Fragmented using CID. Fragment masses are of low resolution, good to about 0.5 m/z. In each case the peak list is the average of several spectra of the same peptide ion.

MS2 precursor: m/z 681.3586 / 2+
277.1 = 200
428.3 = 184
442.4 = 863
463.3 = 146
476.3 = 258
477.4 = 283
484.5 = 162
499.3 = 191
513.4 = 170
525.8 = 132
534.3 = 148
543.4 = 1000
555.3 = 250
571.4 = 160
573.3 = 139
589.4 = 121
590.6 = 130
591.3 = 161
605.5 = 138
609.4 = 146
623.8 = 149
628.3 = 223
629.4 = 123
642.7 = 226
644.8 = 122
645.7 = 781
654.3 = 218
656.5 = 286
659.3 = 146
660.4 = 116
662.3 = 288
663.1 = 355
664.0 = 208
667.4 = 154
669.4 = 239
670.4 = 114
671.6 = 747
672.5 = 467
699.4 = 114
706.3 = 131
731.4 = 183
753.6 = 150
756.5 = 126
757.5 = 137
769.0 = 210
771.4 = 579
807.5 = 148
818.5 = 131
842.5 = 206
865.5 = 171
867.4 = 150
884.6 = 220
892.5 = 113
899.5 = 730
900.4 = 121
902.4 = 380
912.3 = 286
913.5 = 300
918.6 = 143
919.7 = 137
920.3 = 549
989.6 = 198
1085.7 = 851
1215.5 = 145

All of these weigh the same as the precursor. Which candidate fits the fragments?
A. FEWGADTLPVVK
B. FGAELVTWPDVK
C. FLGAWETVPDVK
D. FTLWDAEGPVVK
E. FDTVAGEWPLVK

FEWGADTLPVVK, option A. Matching b and y ions: 15 for A, 3 for B, 1 for C, 7 for D and 8 for E.

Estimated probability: 99%
Explained peaks:
y4 442.4
y5 555.3
y6 656.5
y7 771.4
y8 842.5
y9 899.5
y10 1085.7
y10++ 543.4
b2 277.1
b3 463.3
b5 591.3
b6 706.3
b7 807.5
b8 920.3
b11 1215.5
b5-H2O 573.3
b8-H2O 902.4
y9 isotope 900.4